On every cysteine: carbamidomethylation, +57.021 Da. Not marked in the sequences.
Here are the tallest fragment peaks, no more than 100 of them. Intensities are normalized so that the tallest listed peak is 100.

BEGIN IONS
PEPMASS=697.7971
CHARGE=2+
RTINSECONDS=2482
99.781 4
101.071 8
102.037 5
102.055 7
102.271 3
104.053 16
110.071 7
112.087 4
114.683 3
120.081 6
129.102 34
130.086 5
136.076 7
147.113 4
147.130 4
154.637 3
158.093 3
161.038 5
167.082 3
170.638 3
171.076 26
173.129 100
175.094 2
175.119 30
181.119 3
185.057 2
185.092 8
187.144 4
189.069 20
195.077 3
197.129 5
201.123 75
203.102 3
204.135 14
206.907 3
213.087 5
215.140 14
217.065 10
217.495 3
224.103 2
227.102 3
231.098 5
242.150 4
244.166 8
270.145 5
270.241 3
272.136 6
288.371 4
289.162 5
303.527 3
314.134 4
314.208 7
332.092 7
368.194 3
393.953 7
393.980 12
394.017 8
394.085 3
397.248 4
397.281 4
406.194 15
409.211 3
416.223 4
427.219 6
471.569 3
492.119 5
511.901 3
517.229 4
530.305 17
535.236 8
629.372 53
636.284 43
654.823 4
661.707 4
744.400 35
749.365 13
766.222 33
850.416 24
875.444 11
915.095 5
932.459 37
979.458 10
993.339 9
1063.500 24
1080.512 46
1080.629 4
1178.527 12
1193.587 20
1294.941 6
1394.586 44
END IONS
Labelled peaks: [(629.37, "y5"), (1394.59, "p"), (932.46, "y8"), (744.40, "y6"), (766.22, "b7"), (175.12, "y1"), (1063.50, "y9"), (189.07, "a2"), (530.31, "y4"), (104.05, "imm M"), (1178.53, "y10"), (875.44, "y7"), (217.07, "b2"), (993.34, "b9"), (101.07, "imm Q"), (332.09, "b3"), (272.14, "y2-NH3"), (289.16, "y2"), (112.09, "imm R-NH3"), (158.09, "y1-NH3")]
Leading candidate: M[Oxidation]S[Dehydrated]DMGMDVQINR
Reliability: fairly confident
Monoisotopic mass: 1393.5788 Da; Error: +0.6 ppm; Intensity explained: 36%; Cleavages seen: 10 of 11; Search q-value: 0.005; Precursor neutral mass: 1393.580 Da; Residues whose order the peaks leave open: M1-S2

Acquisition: Species sampled: Schistosoma mansoni. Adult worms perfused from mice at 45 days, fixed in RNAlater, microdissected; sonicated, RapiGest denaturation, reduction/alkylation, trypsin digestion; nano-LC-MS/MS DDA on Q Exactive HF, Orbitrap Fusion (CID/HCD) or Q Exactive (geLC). The sample: material: esophageal fragment; time: adult, 45 days after mouse infection. Peptides were generated by digestion with trypsin.